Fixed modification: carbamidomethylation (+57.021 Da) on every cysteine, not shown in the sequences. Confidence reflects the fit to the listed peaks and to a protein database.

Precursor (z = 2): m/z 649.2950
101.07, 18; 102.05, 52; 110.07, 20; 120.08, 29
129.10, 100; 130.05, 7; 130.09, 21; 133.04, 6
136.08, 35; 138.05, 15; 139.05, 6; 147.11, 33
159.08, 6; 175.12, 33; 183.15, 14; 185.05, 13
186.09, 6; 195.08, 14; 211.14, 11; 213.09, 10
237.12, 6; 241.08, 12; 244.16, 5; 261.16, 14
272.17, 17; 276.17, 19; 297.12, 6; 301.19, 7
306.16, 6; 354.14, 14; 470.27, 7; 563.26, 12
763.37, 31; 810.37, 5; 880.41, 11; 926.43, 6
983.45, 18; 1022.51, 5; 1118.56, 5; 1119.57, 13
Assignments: y1+ (175.12); y2+ (306.16); y5+ (563.26); y7+ (763.37); y8+ (926.43); y9+ (983.45); b3-H2O+ (297.12); b4-H2O+ (354.14); a1+ (102.05); a2+ (159.08); immonium Q (101.07); immonium Y (136.08)
Hits: {"EGQGYISGAEMR": 0.99}
Molecular formula: C53H84N16O20S
Theoretical neutral mass: 1296.5769 Da
Error: -1.1 ppm
Share of listed intensity explained: 35%
Cleavages seen: 6 of 11
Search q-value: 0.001

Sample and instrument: Species of origin: Mytilus edulis. Recorded for this sample: material: digestive gland mitochondria; extract: phosphoprotein enrichment; treatment: hypoxia-reoxygenation (10 min anoxia, 15 min reoxygenation). Peptides were produced with trypsin as the protease. Spectra were acquired on Q Exactive.